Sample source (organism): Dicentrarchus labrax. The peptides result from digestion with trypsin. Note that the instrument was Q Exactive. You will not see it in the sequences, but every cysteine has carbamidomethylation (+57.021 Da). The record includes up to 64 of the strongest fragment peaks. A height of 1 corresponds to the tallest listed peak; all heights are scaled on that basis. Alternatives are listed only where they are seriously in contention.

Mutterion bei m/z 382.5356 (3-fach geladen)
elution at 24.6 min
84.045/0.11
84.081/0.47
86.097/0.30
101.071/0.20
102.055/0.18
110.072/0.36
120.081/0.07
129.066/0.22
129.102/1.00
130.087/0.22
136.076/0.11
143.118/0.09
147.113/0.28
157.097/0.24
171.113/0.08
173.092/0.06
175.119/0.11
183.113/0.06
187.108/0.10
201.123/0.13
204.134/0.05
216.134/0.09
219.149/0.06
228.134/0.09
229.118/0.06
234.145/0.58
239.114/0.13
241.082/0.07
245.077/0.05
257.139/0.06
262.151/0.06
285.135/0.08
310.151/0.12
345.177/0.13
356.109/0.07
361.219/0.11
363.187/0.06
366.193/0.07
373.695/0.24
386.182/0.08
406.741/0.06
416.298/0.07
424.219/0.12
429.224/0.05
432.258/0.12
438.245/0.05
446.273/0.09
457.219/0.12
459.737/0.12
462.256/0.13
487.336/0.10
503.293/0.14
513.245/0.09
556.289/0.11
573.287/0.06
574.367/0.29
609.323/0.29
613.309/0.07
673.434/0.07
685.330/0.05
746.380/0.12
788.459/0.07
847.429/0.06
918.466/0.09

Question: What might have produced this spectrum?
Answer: {"AGVATHFVESK": 0.99}

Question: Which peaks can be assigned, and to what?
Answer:
- 84.045: Imm-E-18
- 84.081: Imm-K-17
- 101.071: a(2)
- 102.055: Imm-E
- 110.072: Imm-H
- 120.081: Imm-F
- 129.066: b(2)
- 129.102: y(1)-18
- 130.087: y(1)-17
- 147.113: y(1)
- 173.092: y(3)-18^2
- 216.134: y(2)-18
- 228.134: b(3)
- 234.145: y(2)
- 310.151: internal ATH
- 345.177: y(3)-18
- 363.187: y(3)
- 373.695: y(6)^2
- 386.182: internal THF
- 424.219: y(7)^2
- 457.219: internal ATHF
- 459.737: y(8)^2
- 462.256: y(4)
- 513.245: internal HFVE
- 609.323: y(5)
- 746.380: y(6)
- 847.429: y(7)
- 918.466: y(8)
Probable co-eluting peptide: VEEDVSALRK [z=3] - b(2) 229.118, y(3) 416.298, y(4) 487.336, y(5) 574.367, y(6) 673.434, y(7) 788.459